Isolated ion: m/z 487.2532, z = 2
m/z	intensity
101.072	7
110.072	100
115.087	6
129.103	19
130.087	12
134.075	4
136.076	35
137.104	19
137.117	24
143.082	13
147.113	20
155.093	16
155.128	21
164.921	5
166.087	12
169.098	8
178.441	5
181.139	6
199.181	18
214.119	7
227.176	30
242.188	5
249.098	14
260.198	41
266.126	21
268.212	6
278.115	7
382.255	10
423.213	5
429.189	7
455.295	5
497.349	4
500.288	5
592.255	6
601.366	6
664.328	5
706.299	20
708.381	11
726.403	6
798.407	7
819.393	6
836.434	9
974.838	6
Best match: HQYYNLK[Label:13C(6)15N(2)]
Estimated probability: 99%
PTMs: a heavy SILAC label on K7; Calculated mass: 972.4909 Da; Precursor error: +1.0 ppm; Backbone bonds with an ion: 6 of 6; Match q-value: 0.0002; Protein match: General transcription factor IIF subunit 2 (GTF2F2, P13984); Protein's organism: Homo sapiens
Explained peaks: 110.072 (immonium H) | 136.076 (immonium Y) | 137.117 (y1-H2O) | 266.126 (b2) | 155.128 (y1) | 706.299 (b5) | 249.098 (b2-NH3) | 708.381 (y5) | 382.255 (y3) | 836.434 (y6) | 429.189 (b3) | 278.115 (internal YN) | 101.072 (immonium Q) | 268.212 (y2) | 592.255 (b4)

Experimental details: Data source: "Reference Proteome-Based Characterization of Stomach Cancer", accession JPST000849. Biological source: Homo sapiens. The sample: strain: SNU-16; material: cells; health: stomach cancer; fraction: fraction 6. Protein cleavage by trypsin. Fragmentation by HCD; spectra measured on Q Exactive.